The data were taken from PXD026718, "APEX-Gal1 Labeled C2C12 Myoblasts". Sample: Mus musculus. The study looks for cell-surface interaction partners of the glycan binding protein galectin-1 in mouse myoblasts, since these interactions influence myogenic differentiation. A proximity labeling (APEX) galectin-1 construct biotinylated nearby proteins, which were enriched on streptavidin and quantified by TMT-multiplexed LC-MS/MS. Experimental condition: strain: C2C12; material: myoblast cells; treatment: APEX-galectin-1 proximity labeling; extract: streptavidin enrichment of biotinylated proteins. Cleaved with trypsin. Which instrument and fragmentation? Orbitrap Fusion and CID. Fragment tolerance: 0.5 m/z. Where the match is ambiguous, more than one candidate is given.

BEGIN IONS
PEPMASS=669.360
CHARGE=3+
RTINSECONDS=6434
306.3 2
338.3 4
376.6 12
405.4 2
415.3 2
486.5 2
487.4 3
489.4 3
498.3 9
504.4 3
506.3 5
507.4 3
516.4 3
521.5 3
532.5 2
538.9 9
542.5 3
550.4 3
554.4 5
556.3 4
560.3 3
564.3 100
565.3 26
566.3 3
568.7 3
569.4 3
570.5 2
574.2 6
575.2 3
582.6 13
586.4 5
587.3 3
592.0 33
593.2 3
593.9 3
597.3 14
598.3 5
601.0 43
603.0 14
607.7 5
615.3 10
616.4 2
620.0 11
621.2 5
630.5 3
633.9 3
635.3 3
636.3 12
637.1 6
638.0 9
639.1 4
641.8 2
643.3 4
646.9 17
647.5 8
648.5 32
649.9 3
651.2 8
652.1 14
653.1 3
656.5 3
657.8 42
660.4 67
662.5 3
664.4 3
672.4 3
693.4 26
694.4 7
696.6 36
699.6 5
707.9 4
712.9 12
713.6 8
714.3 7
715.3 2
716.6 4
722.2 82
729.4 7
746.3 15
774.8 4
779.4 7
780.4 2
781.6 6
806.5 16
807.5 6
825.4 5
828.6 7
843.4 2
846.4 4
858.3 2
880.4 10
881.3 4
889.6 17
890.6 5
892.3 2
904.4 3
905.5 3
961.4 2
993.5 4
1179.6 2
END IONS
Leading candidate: EVSEAVVEK[TMT6plex]LEPEYR
Match probability: 99%
Next best: none
Modified residues: a TMT 6/10/11-plex tag on K9
Formula: C86[13C]4H145N20[15N]O30
Calculated mass: 2005.0571 Da
Intensity explained: 60%
Bond coverage: 9 of 14
Protein match: Basement membrane-specific heparan sulfate proteoglycan core protein (Hspg2, Q05793)
Organism: Mus musculus
Stretches of unproven order: E1-V2, S3-A5, P12-E13, Y14-R15
Matched peaks: 338.3 y2 | 498.3 b5-H2O | 516.4 b5 | 564.3 y4 | 565.3 y4 iso1 | 582.6 y7++ | 592.0 b9-H2O++ | 597.3 b6-H2O | 598.3 b6-H2O iso1 | 601.0 b9++ | 615.3 b6 | 616.4 b6 iso1 | 638.0 y8-H2O++ | 646.9 y8++ | 648.5 b10-H2O++ | 657.8 b10++ | 693.4 y5 | 694.4 y5 iso1 | 696.6 y9++ | 712.9 b11-H2O++ | 714.3 b7 | 715.3 b7 iso1 | 722.2 b11++ | 746.3 y10++ | 806.5 y6 | 807.5 y6 iso1 | 843.4 b8 | 889.6 y13++